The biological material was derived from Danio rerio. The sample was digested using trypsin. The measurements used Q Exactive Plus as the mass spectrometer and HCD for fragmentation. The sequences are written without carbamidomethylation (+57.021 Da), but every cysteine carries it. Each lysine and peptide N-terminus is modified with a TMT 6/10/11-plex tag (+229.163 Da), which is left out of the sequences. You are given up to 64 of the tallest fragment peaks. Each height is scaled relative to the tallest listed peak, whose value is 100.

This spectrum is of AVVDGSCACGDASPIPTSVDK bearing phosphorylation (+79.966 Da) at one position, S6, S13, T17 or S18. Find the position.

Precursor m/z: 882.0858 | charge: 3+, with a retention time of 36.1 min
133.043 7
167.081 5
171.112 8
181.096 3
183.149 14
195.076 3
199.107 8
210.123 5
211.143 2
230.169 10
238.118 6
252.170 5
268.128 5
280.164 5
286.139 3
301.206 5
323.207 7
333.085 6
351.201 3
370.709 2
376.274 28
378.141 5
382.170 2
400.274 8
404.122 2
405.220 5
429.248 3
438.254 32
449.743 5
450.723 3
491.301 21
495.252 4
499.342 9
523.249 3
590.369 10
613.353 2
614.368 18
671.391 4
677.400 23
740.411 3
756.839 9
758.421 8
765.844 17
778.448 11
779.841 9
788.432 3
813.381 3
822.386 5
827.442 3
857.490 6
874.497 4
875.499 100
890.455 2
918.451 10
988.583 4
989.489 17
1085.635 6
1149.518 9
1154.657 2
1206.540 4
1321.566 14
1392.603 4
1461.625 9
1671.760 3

The site of modification is S13; the peptide is AVVDGSCACGDAS(+79.97)PIPTSVDK. y6²⁺ at 438.254, y5 at 778.448 and y6 at 875.499 can be explained by S13 but not by T17. For y6²⁺ at 438.254, y4 at 677.400 and y6 at 875.499, S13 gives a match and placement on S18 gives none. With the modification on S13 there is a fit to b7 at 918.451, b8 at 989.489 and b11 at 1321.566; with it on S6 there is not.

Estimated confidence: high
Annotated peaks:
376.274  y1
491.301  y2
590.369  y3
677.400  y4
778.448  y5
875.499  y6
438.254  y6²⁺
988.583  y7
1085.635  y8
301.206  b1
400.274  b2
499.342  b3
614.368  b4
671.391  b5
758.421  b6
918.451  b7
989.489  b8
1149.518  b9
1206.540  b10
1321.566  b11
1392.603  b12
857.490  y6-H2O
429.248  y6-H2O²⁺
1154.657  y9-H3PO4
613.353  y10-H3PO4²⁺
740.411  b6-H2O
1461.625  b13-H3PO4
1671.760  b15-H3PO4
890.455  a7
171.112  int PT-CO
181.096  int PT-H2O
183.149  int PI-CO
199.107  int PT
211.143  int PI
268.128  int PTS-H2O
286.139  int PTS
333.085  int CGD
378.141  int S(+79.97)PI
404.122  int ACGD
133.043  C(cam) immonium
230.169  cleaved tag